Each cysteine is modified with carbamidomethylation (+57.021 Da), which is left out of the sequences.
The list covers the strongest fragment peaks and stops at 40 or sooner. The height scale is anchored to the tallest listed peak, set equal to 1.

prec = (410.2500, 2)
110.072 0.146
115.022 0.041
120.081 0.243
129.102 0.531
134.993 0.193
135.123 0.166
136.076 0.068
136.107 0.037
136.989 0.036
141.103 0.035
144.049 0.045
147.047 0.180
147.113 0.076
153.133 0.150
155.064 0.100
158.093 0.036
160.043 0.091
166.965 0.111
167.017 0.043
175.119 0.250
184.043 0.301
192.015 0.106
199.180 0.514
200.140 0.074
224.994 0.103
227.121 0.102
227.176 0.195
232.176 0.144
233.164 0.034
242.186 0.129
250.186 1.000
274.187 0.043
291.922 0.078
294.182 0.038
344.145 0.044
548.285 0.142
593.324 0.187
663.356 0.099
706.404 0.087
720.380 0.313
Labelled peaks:
ion	m/z
y1-H2O+	135.123
y1-NH3+	136.107
y1+	153.133
a2+	199.180
b2+	227.176
y2-H2O+	232.176
y2+	250.186
IDD internal	344.145
y5+	593.324
y6+	706.404
Ranked matches:
1. LLIDDPK[Label:13C(6)] (prob. 0.98)
Chemical formula: C31[13C]6H64N8O12
Share of listed intensity explained: 40%
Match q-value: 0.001
Source protein: Protein cordon-bleu (Cobl, Q5NBX1)
Stretches of unproven order: I3-D5

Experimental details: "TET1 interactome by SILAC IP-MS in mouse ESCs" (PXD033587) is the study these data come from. Origin (species): Mus musculus. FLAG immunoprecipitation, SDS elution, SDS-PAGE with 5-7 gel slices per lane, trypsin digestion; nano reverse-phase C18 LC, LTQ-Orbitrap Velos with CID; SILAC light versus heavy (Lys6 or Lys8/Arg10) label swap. Peptides were generated by digestion with trypsin. The fragmentation method was HCD, and the measurements were made on LTQ Orbitrap Velos.